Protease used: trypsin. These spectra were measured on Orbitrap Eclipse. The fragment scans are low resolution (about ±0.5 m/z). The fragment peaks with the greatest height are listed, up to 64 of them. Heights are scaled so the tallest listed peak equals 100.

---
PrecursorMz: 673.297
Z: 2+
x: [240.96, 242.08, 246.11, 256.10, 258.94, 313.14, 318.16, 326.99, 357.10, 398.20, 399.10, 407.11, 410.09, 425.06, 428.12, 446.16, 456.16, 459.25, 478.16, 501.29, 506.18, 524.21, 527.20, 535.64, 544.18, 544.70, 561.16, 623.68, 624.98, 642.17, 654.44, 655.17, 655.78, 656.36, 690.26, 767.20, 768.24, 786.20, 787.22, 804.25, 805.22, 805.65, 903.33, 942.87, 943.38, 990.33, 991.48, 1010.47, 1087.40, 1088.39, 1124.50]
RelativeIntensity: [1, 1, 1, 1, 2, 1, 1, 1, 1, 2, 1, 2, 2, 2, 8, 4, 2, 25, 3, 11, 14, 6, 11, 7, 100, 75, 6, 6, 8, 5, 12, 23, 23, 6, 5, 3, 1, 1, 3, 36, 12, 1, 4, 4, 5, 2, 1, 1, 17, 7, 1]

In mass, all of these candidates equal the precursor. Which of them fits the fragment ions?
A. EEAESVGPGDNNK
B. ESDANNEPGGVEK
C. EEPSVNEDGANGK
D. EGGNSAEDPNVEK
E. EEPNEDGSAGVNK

The answer is EEPSVNEDGANGK, option C.

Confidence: 0.99
Explained peaks: 446.16 is y5; 561.16 is y6; 690.26 is y7; 804.25 is y8; 903.33 is y9; 1087.40 is y11; 544.18 is y11 2+; 428.12 is y5-H2O; 787.22 is y8-NH3; 524.21 is b5-H2O; 767.20 is b7-H2O; 805.22 is y8 13C; 1088.39 is y11 13C